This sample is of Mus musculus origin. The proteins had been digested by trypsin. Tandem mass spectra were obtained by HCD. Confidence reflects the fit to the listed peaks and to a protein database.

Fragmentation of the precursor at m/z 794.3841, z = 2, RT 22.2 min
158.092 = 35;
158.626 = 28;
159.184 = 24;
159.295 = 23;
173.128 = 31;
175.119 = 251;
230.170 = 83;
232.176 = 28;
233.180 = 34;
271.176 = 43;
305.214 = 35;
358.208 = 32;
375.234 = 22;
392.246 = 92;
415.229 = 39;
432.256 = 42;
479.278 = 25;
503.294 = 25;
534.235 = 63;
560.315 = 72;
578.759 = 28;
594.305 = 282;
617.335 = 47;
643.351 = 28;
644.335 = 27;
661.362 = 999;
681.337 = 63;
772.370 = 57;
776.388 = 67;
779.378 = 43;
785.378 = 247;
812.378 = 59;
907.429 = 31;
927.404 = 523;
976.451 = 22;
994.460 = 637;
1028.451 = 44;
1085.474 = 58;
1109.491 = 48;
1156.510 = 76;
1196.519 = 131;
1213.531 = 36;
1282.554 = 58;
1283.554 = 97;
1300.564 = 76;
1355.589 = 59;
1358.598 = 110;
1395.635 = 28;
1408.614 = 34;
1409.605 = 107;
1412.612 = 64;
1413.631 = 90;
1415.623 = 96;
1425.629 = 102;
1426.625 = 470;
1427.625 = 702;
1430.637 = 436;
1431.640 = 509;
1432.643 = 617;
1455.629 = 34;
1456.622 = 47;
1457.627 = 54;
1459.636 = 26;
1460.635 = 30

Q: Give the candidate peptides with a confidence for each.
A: [TMTpro]-SSDSMDTGAGSIR, probability 0.99

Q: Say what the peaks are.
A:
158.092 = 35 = y1-NH3;
158.626 = 28 = n/a;
159.184 = 24 = n/a;
159.295 = 23 = n/a;
173.128 = 31 = n/a;
175.119 = 251 = y1;
230.170 = 83 = n/a;
232.176 = 28 = n/a;
233.180 = 34 = n/a;
271.176 = 43 = y2-NH3;
305.214 = 35 = cleaved tag;
358.208 = 32 = y3-NH3;
375.234 = 22 = y3;
392.246 = 92 = b1;
415.229 = 39 = y4-NH3;
432.256 = 42 = y4;
479.278 = 25 = b2;
503.294 = 25 = y5;
534.235 = 63 = n/a;
560.315 = 72 = y6;
578.759 = 28 = n/a;
594.305 = 282 = b3;
617.335 = 47 = n/a;
643.351 = 28 = y7-H2O;
644.335 = 27 = y7-NH3;
661.362 = 999 = y7;
681.337 = 63 = b4;
772.370 = 57 = n/a;
776.388 = 67 = y8;
779.378 = 43 = n/a;
785.378 = 247 = prec-H2O^2+;
812.378 = 59 = b5;
907.429 = 31 = y9;
927.404 = 523 = b6;
976.451 = 22 = y10-H2O;
994.460 = 637 = y10;
1028.451 = 44 = b7;
1085.474 = 58 = b8;
1109.491 = 48 = y11;
1156.510 = 76 = b9;
1196.519 = 131 = y12;
1213.531 = 36 = b10;
1282.554 = 58 = b11-H2O;
1283.554 = 97 = n/a;
1300.564 = 76 = b11;
1355.589 = 59 = n/a;
1358.598 = 110 = n/a;
1395.635 = 28 = b12-H2O;
1408.614 = 34 = n/a;
1409.605 = 107 = n/a;
1412.612 = 64 = n/a;
1413.631 = 90 = n/a;
1415.623 = 96 = n/a;
1425.629 = 102 = n/a;
1426.625 = 470 = n/a;
1427.625 = 702 = n/a;
1430.637 = 436 = n/a;
1431.640 = 509 = n/a;
1432.643 = 617 = n/a;
1455.629 = 34 = n/a;
1456.622 = 47 = n/a;
1457.627 = 54 = n/a;
1459.636 = 26 = n/a;
1460.635 = 30 = n/a